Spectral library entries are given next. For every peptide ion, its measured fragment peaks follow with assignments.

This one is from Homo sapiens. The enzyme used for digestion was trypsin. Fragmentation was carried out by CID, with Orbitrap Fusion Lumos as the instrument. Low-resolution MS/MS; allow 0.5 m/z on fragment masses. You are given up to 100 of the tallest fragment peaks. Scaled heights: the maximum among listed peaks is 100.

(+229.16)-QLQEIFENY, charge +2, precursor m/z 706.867
Masse 244.1 Int. 1.8
Masse 262.1 Int. 2.1
Masse 277.1 Int. 7.1
Masse 279.1 Int. 2.4 (y2-17)
Masse 296.1 Int. 9.4 (y2)
Masse 344.2 Int. 3.4
Masse 358.3 Int. 1.8
Masse 376.3 Int. 5.9
Masse 390.1 Int. 3.3
Masse 391.2 Int. 10.8
Masse 392.2 Int. 15.4
Masse 407.2 Int. 6.1 (y3-18)
Masse 408.1 Int. 2.7
Masse 421.3 Int. 8.2
Masse 425.3 Int. 6.8 (y3)
Masse 438.0 Int. 1.5
Masse 471.4 Int. 3.2 (b2)
Masse 481.1 Int. 1.5
Masse 489.4 Int. 2.8
Masse 490.4 Int. 2.3
Masse 494.8 Int. 36.5
Masse 505.3 Int. 3.5
Masse 527.3 Int. 2.8
Masse 536.4 Int. 1.7
Masse 537.4 Int. 2.1
Masse 550.4 Int. 2.2
Masse 551.3 Int. 2.7
Masse 554.3 Int. 3.7 (y4-18)
Masse 555.2 Int. 7.3 (y4-17)
Masse 559.3 Int. 30.4
Masse 560.6 Int. 3.4
Masse 572.3 Int. 31.4 (y4)
Masse 590.3 Int. 1.4
Masse 592.2 Int. 3.4
Masse 593.3 Int. 6.4
Masse 593.9 Int. 5.1
Masse 599.4 Int. 12.3 (b3)
Masse 600.6 Int. 6.6
Masse 602.4 Int. 2.7
Masse 607.8 Int. 2.5
Masse 616.7 Int. 28.8
Masse 617.4 Int. 1.6
Masse 623.5 Int. 1.7
Masse 631.9 Int. 1.5
Masse 632.8 Int. 2.7
Masse 634.5 Int. 1.9
Masse 643.3 Int. 2.8
Masse 659.1 Int. 3.2
Masse 665.2 Int. 1.4
Masse 666.2 Int. 2.9
Masse 669.3 Int. 1.9
Masse 672.6 Int. 2.1
Masse 673.4 Int. 2.3
Masse 674.6 Int. 2.1
Masse 675.5 Int. 6.3
Masse 676.7 Int. 2.6
Masse 681.7 Int. 1.4
Masse 682.6 Int. 1.8
Masse 684.4 Int. 5.2
Masse 685.3 Int. 4.5
Masse 688.8 Int. 7.5
Masse 689.5 Int. 4.3
Masse 691.8 Int. 4.4
Masse 694.5 Int. 1.9
Masse 695.2 Int. 2.4
Masse 697.9 Int. 23.2 (parent-18^2)
Masse 698.7 Int. 1.6
Masse 715.5 Int. 3.4
Masse 723.0 Int. 1.7
Masse 728.5 Int. 14.0 (b4)
Masse 738.8 Int. 2.0
Masse 756.4 Int. 2.9
Masse 773.4 Int. 1.5
Masse 779.6 Int. 1.5
Masse 780.6 Int. 1.6
Masse 797.8 Int. 2.1
Masse 809.7 Int. 2.7
Masse 813.2 Int. 1.7
Masse 814.5 Int. 5.6
Masse 815.7 Int. 7.9
Masse 841.6 Int. 100.0 (b5)
Masse 842.7 Int. 2.5 (b5 isotope)
Masse 855.4 Int. 1.5
Masse 856.4 Int. 2.2
Masse 857.4 Int. 1.7
Masse 871.9 Int. 5.2
Masse 872.7 Int. 2.0
Masse 886.6 Int. 2.5
Masse 917.6 Int. 1.8
Masse 918.4 Int. 2.3
Masse 942.4 Int. 2.0
Masse 970.5 Int. 1.5
Masse 972.7 Int. 3.2
Masse 986.5 Int. 2.3
Masse 988.6 Int. 43.8 (b6)
Masse 1055.6 Int. 1.6
Masse 1101.5 Int. 2.1
Masse 1117.7 Int. 33.0 (b7)
Masse 1232.7 Int. 26.9
Masse 1233.6 Int. 1.7
Confidence: 99%

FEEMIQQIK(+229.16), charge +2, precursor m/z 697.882
Masse 230.2 Int. 2.2
Masse 249.2 Int. 2.8 (a2)
Masse 277.1 Int. 7.8 (b2)
Masse 331.3 Int. 1.3
Masse 356.1 Int. 1.4
Masse 359.3 Int. 2.1 (y1-17)
Masse 364.4 Int. 1.9
Masse 373.4 Int. 1.5
Masse 375.4 Int. 2.2
Masse 376.4 Int. 100.0 (y1)
Masse 377.4 Int. 1.1 (y1 isotope)
Masse 390.2 Int. 3.0
Masse 406.3 Int. 15.7 (b3)
Masse 429.9 Int. 1.7
Masse 461.3 Int. 2.6
Masse 474.3 Int. 3.0
Masse 475.3 Int. 1.5
Masse 485.3 Int. 2.1
Masse 488.8 Int. 2.6
Masse 489.5 Int. 60.1 (y2)
Masse 495.4 Int. 1.1
Masse 501.3 Int. 1.9
Masse 502.3 Int. 1.1
Masse 503.2 Int. 5.1
Masse 509.3 Int. 1.7
Masse 517.3 Int. 1.2
Masse 519.3 Int. 2.9 (b4-18)
Masse 521.3 Int. 1.5
Masse 534.4 Int. 2.2
Masse 537.3 Int. 18.7 (b4)
Masse 551.1 Int. 1.4
Masse 559.9 Int. 11.8 (y7^2)
Masse 574.4 Int. 4.7
Masse 600.5 Int. 3.2 (y3-17)
Masse 605.4 Int. 2.1
Masse 612.2 Int. 1.9
Masse 614.3 Int. 2.0
Masse 617.6 Int. 53.7 (y3)
Masse 622.4 Int. 11.6 (a5)
Masse 624.5 Int. 1.1
Masse 630.4 Int. 2.1
Masse 631.3 Int. 1.3
Masse 632.4 Int. 4.4 (b5-18)
Masse 647.5 Int. 1.4
Masse 648.4 Int. 2.7
Masse 649.8 Int. 1.9
Masse 650.4 Int. 40.6 (b5)
Masse 651.4 Int. 1.3 (b5 isotope)
Masse 665.2 Int. 3.7
Masse 666.1 Int. 4.7
Masse 667.4 Int. 1.1
Masse 674.1 Int. 2.1
Masse 675.3 Int. 2.4
Masse 677.0 Int. 1.1
Masse 680.2 Int. 4.7
Masse 681.1 Int. 1.1
Masse 689.2 Int. 15.0 (parent-18^2)
Masse 710.5 Int. 1.1
Masse 720.5 Int. 1.5
Masse 725.5 Int. 2.2
Masse 727.5 Int. 2.7 (y4-18)
Masse 728.5 Int. 9.0 (y4-17)
Masse 743.5 Int. 2.6
Masse 744.7 Int. 2.1
Masse 745.6 Int. 91.1 (y4)
Masse 750.4 Int. 1.4
Masse 758.4 Int. 1.3
Masse 759.4 Int. 1.6
Masse 760.4 Int. 2.5 (b6-18)
Masse 761.4 Int. 3.7 (b6-17)
Masse 763.5 Int. 1.7
Masse 778.5 Int. 23.7 (b6)
Masse 795.4 Int. 1.6
Masse 841.6 Int. 1.5
Masse 858.7 Int. 26.5 (y5)
Masse 861.5 Int. 1.1
Masse 872.5 Int. 1.3
Masse 874.5 Int. 1.4
Masse 878.5 Int. 1.4
Masse 888.5 Int. 3.3 (b7-18)
Masse 889.4 Int. 5.1 (b7-17)
Masse 891.5 Int. 3.6
Masse 906.5 Int. 35.6 (b7)
Masse 907.4 Int. 2.2 (b7 isotope)
Masse 920.6 Int. 1.1
Masse 921.7 Int. 3.1
Masse 974.5 Int. 1.2
Masse 989.7 Int. 11.7 (y6)
Masse 991.6 Int. 3.2 (a8)
Masse 1001.5 Int. 4.4 (b8-18)
Masse 1002.5 Int. 7.2 (b8-17)
Masse 1019.6 Int. 73.8 (b8)
Masse 1020.5 Int. 3.5 (b8 isotope)
Masse 1036.6 Int. 1.2
Masse 1118.7 Int. 4.8 (y7)
Masse 1236.7 Int. 2.3
Masse 1237.8 Int. 2.4
Masse 1238.7 Int. 1.5
Masse 1239.7 Int. 1.2
Masse 1240.7 Int. 1.7
Confidence: 99%